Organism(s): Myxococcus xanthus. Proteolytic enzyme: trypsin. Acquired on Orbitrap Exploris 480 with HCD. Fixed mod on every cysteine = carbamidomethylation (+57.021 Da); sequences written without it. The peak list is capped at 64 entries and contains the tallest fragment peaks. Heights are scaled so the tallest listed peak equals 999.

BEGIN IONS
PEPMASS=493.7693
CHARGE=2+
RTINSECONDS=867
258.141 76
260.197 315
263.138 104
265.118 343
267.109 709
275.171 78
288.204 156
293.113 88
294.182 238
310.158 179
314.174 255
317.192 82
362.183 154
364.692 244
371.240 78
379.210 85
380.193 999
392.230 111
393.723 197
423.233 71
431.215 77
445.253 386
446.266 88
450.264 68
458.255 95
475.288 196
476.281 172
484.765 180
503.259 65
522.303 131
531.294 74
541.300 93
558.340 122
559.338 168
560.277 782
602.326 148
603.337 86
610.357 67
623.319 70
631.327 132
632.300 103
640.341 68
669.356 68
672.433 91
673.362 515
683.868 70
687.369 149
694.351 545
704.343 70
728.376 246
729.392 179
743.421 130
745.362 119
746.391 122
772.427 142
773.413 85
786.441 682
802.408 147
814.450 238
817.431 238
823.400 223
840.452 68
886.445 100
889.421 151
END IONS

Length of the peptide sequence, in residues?
It has 10 residues.

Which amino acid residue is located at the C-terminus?
R, arginine.

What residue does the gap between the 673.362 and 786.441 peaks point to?
Observed 113.079, residue mass 113.084, matched to leucine or isoleucine (L/I).

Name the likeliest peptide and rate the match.
AELLDGAAAR
Match probability: 90%
Other candidates: none found

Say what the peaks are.
317.192 [y3+]; 445.253 [y5+]; 560.277 [y6+]; 673.362 [y7+]; 786.441 [y8+]; 393.723 [y8++]; 458.255 [y9++]; 314.174 [b3+]; 484.765 [parent-H2O++]

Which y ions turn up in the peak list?
y3, y5, y6, y7, y8 and y9.

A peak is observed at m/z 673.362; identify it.
m/z 673.362, ion y7+, the last 7 residues (LDGAAAR), charge 1+.

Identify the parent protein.
Glycine oxidase ThiO (BHS09_20830, A0AAE6KTJ2), residues 121 to 130; it is shared, with other genes numbering 1.